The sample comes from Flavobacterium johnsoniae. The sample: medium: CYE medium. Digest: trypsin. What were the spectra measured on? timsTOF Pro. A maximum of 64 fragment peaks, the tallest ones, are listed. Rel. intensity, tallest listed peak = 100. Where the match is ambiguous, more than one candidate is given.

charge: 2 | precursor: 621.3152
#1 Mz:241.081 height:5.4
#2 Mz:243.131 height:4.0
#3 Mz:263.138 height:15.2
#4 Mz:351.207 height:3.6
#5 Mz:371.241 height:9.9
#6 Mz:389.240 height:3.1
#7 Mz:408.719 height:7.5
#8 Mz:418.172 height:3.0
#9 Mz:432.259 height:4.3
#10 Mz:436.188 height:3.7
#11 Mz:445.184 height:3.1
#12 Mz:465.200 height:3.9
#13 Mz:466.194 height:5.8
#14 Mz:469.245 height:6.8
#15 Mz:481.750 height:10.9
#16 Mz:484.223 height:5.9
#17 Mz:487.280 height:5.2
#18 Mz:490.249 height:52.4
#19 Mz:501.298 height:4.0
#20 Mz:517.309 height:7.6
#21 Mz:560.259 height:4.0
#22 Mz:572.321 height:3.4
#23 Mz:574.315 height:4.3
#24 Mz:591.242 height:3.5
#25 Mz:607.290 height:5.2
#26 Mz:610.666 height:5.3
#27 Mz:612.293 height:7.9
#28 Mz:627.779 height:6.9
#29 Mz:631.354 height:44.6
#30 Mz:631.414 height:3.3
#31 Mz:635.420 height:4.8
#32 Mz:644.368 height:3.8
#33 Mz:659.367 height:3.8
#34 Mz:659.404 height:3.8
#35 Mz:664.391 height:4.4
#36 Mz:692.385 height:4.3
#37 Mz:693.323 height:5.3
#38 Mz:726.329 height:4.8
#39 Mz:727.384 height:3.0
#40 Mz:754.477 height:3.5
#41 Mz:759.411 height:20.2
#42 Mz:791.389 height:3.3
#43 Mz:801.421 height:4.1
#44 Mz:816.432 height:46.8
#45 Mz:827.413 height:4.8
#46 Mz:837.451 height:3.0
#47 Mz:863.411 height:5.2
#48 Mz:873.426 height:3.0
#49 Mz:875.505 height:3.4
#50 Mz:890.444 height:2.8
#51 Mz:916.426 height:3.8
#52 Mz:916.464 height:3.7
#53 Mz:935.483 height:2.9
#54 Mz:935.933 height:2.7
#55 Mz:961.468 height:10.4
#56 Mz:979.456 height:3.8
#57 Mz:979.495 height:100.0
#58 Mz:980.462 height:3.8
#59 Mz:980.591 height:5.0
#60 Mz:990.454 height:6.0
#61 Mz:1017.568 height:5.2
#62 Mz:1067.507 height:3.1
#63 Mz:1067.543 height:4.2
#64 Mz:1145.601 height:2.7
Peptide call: YVYGQNQTIR
Probability: 0.99
PTMs: none
Calculated mass: 1240.6200 Da
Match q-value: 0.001
Observed mass: 1240.616 Da
Termini: one end was not made by the enzyme
Residues the ladder does not order: Y1-V2, Q7-I9
Ion assignments: 979.495 y8, 490.249 y8²⁺, 816.432 y7, 631.354 y5, 759.411 y6, 263.138 b2, 371.241 y3-H2O, 517.309 y4, 408.719 y7²⁺, 1067.507 b9